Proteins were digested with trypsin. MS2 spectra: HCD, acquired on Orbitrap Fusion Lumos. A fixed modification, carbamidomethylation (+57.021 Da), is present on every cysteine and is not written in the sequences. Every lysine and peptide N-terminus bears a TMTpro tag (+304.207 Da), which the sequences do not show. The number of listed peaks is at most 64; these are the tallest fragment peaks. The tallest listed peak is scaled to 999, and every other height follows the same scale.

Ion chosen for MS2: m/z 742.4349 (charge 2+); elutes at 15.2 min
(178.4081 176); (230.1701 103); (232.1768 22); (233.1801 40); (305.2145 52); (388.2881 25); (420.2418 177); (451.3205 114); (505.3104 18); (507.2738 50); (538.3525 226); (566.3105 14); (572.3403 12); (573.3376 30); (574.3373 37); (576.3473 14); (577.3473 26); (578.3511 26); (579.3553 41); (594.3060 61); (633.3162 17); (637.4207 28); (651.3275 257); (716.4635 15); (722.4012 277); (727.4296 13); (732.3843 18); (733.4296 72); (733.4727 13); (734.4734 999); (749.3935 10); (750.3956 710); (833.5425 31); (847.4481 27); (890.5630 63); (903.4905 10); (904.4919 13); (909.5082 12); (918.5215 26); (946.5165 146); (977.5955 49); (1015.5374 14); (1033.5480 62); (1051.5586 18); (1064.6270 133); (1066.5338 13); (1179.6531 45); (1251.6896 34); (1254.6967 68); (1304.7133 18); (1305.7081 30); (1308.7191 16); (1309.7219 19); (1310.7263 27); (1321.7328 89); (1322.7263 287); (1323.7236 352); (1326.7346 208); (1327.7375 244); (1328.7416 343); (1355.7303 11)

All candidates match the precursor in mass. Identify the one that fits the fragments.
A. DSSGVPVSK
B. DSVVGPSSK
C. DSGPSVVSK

Final answer: A, DSSGVPVSK. Per candidate, the matched b and y ions number 16 for A, 8 for B and 10 for C.

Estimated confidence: 0.99
Matched peaks:
m/z 305.2145: whole tag
m/z 420.2418: b1
m/z 451.3205: y1
m/z 507.2738: b2
m/z 538.3525: y2
m/z 566.3105: a3
m/z 594.3060: b3
m/z 633.3162: b4-H2O
m/z 637.4207: y3
m/z 651.3275: b4
m/z 716.4635: y4-H2O
m/z 722.4012: a5
m/z 732.3843: b5-H2O
m/z 733.4296: prec-H2O++
m/z 734.4734: y4
m/z 750.3956: b5
m/z 833.5425: y5
m/z 847.4481: b6
m/z 890.5630: y6
m/z 918.5215: a7
m/z 946.5165: b7
m/z 977.5955: y7
m/z 1015.5374: b8-H2O
m/z 1033.5480: b8
m/z 1064.6270: y8